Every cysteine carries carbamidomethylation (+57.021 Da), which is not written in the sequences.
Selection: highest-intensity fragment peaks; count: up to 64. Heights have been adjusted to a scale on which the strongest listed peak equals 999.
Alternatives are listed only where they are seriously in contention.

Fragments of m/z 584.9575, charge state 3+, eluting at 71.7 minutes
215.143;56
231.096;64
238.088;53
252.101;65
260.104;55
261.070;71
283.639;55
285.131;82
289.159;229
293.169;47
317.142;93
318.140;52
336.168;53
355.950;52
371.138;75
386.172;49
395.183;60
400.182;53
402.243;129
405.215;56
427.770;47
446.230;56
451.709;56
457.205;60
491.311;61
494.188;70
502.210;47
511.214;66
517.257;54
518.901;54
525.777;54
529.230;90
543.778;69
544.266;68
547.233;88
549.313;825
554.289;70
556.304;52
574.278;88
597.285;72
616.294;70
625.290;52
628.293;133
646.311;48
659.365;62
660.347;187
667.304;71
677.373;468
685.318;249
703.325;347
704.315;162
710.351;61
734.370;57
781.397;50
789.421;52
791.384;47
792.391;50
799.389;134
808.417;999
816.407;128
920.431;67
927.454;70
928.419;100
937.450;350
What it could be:
1. TNTTEVGLEMQFLNR: 0.99
Modified residues: none
Molecular formula: C74H121N21O26S
Monoisotopic mass: 1751.8512 Da
Precursor error: -0.3 ppm
Intensity explained: 69%
Protein: SusC-like TonB-dependent receptor (Fjoh_0403, A5FMY7)
Location: 742-756
Protein's organism: Flavobacterium johnsoniae
Measured neutral mass: 1751.851 Da
Fragment assignments:
* 808.417 = y_6
* 549.313 = y_4
* 677.373 = y_5
* 937.450 = y_7
* 703.325 = b_7
* 685.318 = b_7-H2O
* 289.159 = y_2
* 660.347 = y_5-NH3
* 799.389 = b_8-NH3
* 628.293 = b_6-H2O
* 402.243 = y_3
* 816.407 = b_8
* 928.419 = b_9-NH3
* 317.142 = b_3
* 529.230 = b_5-H2O
* 547.233 = b_5
* 554.289 = y_9++
* 927.454 = b_9-H2O
* 920.431 = y_7-NH3
* 231.096 = internal-TE
* 710.351 = y_12-NH3++
* 260.104 = internal-MQ
* 517.257 = y_8-NH3++
* 525.777 = y_8++
* 400.182 = b_4-H2O
* 646.311 = b_6
* 791.384 = y_6-NH3

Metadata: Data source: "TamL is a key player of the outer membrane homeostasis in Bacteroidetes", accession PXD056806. The sample under study is from Flavobacterium johnsoniae. The sample was digested using trypsin. The data come from timsTOF Pro.